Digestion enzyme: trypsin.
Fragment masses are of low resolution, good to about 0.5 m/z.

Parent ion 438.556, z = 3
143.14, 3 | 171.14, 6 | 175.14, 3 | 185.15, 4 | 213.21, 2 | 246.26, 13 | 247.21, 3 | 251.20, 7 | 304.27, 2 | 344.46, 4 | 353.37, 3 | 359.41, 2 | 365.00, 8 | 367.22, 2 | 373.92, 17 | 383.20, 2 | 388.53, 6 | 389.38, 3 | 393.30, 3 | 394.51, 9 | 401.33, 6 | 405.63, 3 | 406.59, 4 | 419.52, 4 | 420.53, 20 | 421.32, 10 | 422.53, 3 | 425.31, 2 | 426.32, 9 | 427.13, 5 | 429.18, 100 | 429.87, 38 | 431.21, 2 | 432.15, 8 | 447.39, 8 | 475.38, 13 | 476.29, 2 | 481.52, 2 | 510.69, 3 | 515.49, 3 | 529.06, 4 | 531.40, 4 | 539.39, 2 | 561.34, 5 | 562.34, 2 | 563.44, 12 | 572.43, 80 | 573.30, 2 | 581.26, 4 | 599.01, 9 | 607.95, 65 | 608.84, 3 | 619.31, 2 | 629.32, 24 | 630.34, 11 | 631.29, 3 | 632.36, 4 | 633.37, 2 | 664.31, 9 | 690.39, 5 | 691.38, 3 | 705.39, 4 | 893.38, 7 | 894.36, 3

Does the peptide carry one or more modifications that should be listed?
No.

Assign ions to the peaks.
a2 at 143.14, b2 at 171.14, y3 at 365.00, b7^2+ at 367.22, y8^2+ at 447.39, b9^2+ at 475.38, y10-H2O^2+ or y5-H2O at 563.44, y10^2+ at 572.43, y5 at 581.26, y11-H2O^2+ at 599.01, y11^2+ at 607.95, y8 at 893.38, y8 isotope at 894.36

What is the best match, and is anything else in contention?
VALHPSQTDMSK - confident, 99%

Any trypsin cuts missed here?
None.

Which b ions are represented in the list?
b2, b7 and b9.